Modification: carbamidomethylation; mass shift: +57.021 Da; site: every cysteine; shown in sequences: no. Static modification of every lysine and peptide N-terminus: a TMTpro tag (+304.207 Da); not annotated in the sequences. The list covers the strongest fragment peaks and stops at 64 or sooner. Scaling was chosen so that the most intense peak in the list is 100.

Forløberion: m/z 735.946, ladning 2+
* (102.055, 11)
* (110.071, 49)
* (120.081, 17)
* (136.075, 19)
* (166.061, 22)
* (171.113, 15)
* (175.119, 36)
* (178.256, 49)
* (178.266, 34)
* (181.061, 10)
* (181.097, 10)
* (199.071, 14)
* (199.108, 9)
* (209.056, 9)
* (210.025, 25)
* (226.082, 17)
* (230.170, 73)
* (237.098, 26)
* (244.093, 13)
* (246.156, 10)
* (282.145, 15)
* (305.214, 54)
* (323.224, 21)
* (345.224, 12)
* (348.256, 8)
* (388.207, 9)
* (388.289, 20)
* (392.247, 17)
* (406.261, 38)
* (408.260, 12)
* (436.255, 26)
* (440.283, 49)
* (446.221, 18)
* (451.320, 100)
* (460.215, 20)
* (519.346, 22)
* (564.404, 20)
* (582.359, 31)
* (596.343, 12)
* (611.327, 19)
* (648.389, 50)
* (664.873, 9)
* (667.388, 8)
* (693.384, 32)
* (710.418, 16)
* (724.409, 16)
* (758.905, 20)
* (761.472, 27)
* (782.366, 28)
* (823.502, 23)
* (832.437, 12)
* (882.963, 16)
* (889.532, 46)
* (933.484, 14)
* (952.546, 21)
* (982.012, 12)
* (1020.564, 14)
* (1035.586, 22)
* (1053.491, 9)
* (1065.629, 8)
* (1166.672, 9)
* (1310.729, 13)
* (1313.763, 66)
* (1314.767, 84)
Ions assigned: y1+ +K 451.320; y2+ +M 582.359; y3+ +Q 710.418; y4+ +L 823.502; y5+ +E 952.546; y6+ +I 1065.629; b1+ +T 406.261; b2+ +I 519.346; b3+ +E 648.389; b4+ +L 761.472; b5+ +Q 889.532; b6+ +M 1020.564; E immonium 102.055; whole tag 305.214
First choice: TIELQMK
Reliability: confident
PTMs: only the fixed ones | Explained intensity: 30% | Backbone bonds with an ion: 6 of 6 | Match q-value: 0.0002 | From protein: NADPH oxidase 2 (Cybb, Q61093) | Protein positions: 307-313 | Protein's organism: Mus musculus

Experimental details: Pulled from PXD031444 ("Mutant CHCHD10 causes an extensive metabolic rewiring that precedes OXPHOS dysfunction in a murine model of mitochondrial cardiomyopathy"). Species sampled: Mus musculus. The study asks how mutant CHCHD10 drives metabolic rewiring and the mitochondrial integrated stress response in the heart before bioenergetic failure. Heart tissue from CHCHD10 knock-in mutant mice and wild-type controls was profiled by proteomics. Recorded for this sample: material: heart. The peptides result from digestion with trypsin. The spectra come from Orbitrap Fusion Lumos, and fragmentation was by HCD.